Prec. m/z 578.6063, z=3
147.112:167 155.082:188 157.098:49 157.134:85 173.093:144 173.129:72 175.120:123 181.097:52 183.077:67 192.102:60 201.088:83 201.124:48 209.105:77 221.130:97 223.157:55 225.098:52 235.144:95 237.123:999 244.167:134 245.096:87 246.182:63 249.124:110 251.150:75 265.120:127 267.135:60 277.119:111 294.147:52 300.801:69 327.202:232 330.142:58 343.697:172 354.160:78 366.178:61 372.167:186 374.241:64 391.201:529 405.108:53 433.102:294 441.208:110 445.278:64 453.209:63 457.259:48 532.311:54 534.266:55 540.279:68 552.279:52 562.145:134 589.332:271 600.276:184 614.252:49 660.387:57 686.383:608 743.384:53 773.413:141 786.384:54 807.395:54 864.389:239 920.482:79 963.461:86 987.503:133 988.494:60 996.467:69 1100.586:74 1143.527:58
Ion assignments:
  391.201 y3
  327.202 y3-CH4SO
  147.112 y1
  173.093 a2
  277.119 y2-NH3
  201.088 b2
  920.482 y8
  183.077 b2-H2O
  330.142 b3-H2O
  807.395 y7
  294.147 y2
Suggested sequence: EAFEEAHLTSLDPM[Oxidation]K (prob. 0.90)
Modified residues: oxidation on M14
Calculated mass: 1732.7978 Da
Error: -0.4 ppm
Backbone bonds with an ion: 6 of 14
Source protein: Pyridoxine-5'-phosphate oxidase (Pnpo, O88794)
Taxon: Rattus norvegicus
Order not shown by the fragments: E1-A2, F3-H7, T9-D12
Another precursor seems to contribute: TYFSHIDVSPGSAQVK [z=3] - y2 246.182, b2 265.120, y3 374.241, y4 445.278, y5 532.311, y6 589.332, y7 686.383, y8 773.413, b7 864.389, b8 963.461

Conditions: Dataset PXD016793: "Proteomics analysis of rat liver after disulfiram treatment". The sample was taken from Rattus norvegicus. Experimental condition: strain: Sprague-Dawley; material: liver; treatment: disulfiram; dose: 100 mg/kg body weight; medium: standard diet; time: 12 weeks. The peptides result from digestion with trypsin. Acquired on Q Exactive with HCD.